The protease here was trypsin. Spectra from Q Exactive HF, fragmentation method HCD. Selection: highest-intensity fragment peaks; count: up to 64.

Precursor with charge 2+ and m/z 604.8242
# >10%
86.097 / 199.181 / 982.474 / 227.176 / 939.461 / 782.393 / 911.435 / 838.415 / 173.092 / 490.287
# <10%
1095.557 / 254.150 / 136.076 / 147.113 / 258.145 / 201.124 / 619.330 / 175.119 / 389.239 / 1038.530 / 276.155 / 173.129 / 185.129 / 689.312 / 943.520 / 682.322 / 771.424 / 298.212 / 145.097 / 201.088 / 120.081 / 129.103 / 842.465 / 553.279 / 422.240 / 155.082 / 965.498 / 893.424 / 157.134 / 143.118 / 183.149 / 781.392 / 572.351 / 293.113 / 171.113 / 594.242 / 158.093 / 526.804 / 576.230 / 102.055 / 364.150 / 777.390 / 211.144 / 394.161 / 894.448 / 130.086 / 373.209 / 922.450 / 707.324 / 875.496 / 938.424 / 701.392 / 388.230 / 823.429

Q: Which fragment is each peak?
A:
147.11,y1
276.16,y2
389.24,y3
490.29,y4
619.33,y5
782.39,y6
911.44,y7
982.47,y8
1095.56,y9
227.18,b2
298.21,b3
129.10,y1-18
130.09,y1-17
258.15,y2-18
893.42,y7-18
199.18,a2
157.13,int LA-28
185.13,int LA
201.09,int AE
293.11,int EY
364.15,int AEY
394.16,int YET
86.10,L/I immonium
102.06,E immonium
136.08,Y immonium

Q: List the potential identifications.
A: LLAEYETLEK
Reliability: secure, 99%
Another precursor seems to contribute: ATVTGVEMFQK/2 at m/z 605.81, with b2 173.09, b4 373.21, y3 422.24, y4 553.28, y5 682.32, y6 781.39, y7 838.42, y8 939.46, y9 1038.53